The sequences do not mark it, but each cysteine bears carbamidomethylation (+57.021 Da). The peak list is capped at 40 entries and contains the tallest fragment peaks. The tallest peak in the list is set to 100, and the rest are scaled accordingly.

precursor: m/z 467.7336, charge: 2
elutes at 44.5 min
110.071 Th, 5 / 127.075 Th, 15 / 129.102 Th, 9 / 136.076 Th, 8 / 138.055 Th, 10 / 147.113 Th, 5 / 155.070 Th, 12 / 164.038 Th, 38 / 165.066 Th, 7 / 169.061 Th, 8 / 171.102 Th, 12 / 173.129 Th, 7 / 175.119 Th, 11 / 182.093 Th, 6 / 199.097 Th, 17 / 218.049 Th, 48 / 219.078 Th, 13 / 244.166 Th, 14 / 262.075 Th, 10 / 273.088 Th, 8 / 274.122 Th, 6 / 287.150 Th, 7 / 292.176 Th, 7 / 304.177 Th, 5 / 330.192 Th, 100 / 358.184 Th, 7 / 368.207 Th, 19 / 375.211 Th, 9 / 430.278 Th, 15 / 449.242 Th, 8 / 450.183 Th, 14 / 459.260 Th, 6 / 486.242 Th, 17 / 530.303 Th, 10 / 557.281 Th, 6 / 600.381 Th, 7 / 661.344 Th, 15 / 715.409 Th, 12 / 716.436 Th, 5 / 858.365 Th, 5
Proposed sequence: LCMAAVNR (prob. 0.90)
Chemical formula: C37H67N13O11S2
Error: +0.2 ppm
Share of listed intensity explained: 9%
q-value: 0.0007
Protein match: Cytochrome P450 143 (cyp143, P9WPL3)
Protein's organism: Mycobacterium tuberculosis
Residues whose order the peaks leave open: L1-C2, A5-N7
Fragment matches:
110.071 Th, 5 ? / 127.075 Th, 15 ? / 129.102 Th, 9 ? / 136.076 Th, 8 ? / 138.055 Th, 10 ? / 147.113 Th, 5 ? / 155.070 Th, 12 ? / 164.038 Th, 38 ? / 165.066 Th, 7 ? / 169.061 Th, 8 ? / 171.102 Th, 12 ? / 173.129 Th, 7 ? / 175.119 Th, 11 y1 / 182.093 Th, 6 ? / 199.097 Th, 17 ? / 218.049 Th, 48 ? / 219.078 Th, 13 ? / 244.166 Th, 14 ? / 262.075 Th, 10 ? / 273.088 Th, 8 ? / 274.122 Th, 6 b2 / 287.150 Th, 7 ? / 292.176 Th, 7 ? / 304.177 Th, 5 ? / 330.192 Th, 100 ? / 358.184 Th, 7 ? / 368.207 Th, 19 ? / 375.211 Th, 9 ? / 430.278 Th, 15 ? / 449.242 Th, 8 ? / 450.183 Th, 14 ? / 459.260 Th, 6 y4 / 486.242 Th, 17 ? / 530.303 Th, 10 y5 / 557.281 Th, 6 ? / 600.381 Th, 7 ? / 661.344 Th, 15 y6 / 715.409 Th, 12 ? / 716.436 Th, 5 ? / 858.365 Th, 5 ?

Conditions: Taxonomy: Mycobacterium tuberculosis H37Rv. The protease used was trypsin. Tandem mass spectra were obtained on Orbitrap Eclipse.